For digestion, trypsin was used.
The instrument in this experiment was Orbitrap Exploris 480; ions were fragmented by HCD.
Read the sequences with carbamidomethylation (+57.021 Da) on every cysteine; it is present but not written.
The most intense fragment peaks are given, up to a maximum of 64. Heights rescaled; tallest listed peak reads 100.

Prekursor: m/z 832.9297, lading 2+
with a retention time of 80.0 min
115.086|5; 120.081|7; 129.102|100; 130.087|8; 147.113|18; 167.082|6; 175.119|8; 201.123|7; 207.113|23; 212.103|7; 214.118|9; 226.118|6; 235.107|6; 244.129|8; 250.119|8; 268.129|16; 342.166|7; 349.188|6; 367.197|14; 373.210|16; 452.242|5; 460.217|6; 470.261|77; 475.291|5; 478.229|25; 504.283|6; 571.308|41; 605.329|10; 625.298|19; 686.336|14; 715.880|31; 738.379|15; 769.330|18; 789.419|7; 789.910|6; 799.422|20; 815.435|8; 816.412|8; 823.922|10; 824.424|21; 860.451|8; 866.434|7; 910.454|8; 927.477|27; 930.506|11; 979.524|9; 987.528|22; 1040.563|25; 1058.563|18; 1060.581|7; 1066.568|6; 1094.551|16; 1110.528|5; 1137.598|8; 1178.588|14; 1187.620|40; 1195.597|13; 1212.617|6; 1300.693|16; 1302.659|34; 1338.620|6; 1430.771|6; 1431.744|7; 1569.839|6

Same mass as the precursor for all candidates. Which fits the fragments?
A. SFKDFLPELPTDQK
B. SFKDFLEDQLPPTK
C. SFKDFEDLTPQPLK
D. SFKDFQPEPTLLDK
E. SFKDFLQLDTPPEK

The answer is SFKDFLQLDTPPEK, option E.

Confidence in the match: near certain
Identified fragments:
m/z 120.08: immonium F
m/z 129.10: y_1-H2O
m/z 130.09: y_1-NH3
m/z 147.11: y_1
m/z 207.11: a_2
m/z 235.11: b_2
m/z 244.13: internal KD
m/z 373.21: y_3
m/z 460.22: b_4-H2O
m/z 470.26: y_4
m/z 478.23: b_4
m/z 504.28: internal KDFL
m/z 571.31: y_5
m/z 625.30: b_5
m/z 686.34: y_6
m/z 715.88: y_12++
m/z 738.38: b_6
m/z 789.42: y_13++
m/z 799.42: y_7
m/z 823.92: p-H2O++
m/z 824.42: p-NH3++
m/z 866.43: b_7
m/z 910.45: y_8-NH3
m/z 927.48: y_8
m/z 979.52: b_8
m/z 1040.56: y_9
m/z 1094.55: b_9
m/z 1187.62: y_10
m/z 1195.60: b_10
m/z 1302.66: y_11